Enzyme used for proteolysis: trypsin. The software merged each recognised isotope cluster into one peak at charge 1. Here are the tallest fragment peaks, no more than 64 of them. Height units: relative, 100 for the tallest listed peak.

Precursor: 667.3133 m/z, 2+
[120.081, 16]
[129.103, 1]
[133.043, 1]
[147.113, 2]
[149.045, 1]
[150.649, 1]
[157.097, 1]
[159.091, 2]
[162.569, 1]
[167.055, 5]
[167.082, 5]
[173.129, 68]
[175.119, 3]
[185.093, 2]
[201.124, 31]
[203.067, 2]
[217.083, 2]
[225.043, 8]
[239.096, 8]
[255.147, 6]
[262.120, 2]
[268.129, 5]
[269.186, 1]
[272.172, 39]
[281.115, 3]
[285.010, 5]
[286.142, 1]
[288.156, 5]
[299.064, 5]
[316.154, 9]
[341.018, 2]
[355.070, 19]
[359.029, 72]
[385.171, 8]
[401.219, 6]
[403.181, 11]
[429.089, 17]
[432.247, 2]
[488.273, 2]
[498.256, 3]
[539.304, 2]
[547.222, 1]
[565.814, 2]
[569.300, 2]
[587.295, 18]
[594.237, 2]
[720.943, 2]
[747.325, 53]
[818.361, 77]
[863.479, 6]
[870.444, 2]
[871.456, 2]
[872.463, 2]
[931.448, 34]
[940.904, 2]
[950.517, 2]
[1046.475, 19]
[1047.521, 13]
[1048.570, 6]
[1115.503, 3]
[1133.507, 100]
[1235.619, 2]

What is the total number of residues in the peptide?
Residues: 11.

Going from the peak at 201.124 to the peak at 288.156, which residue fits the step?
Observed difference: 87.032. Matching residue: serine (S). Residue mass: 87.032.

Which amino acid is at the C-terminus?
Arginine, written R.

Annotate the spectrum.
immonium C(cam) 133.043, immonium W 159.091, a2 173.129, y1 175.119, b2 201.124, SD internal 203.067, y2-NH3 255.147, y2 272.172, b3 288.156, b4-H2O 385.171, y3 401.219, b4 403.181, b5-H2O 498.256, b6-H2O 569.300, y6 818.361, y7 931.448, y8 1046.475, y9-H2O 1115.503, y9 1133.507

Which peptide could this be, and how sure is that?
- SLSDLAC[Carbamidomethyl]WEPR | secure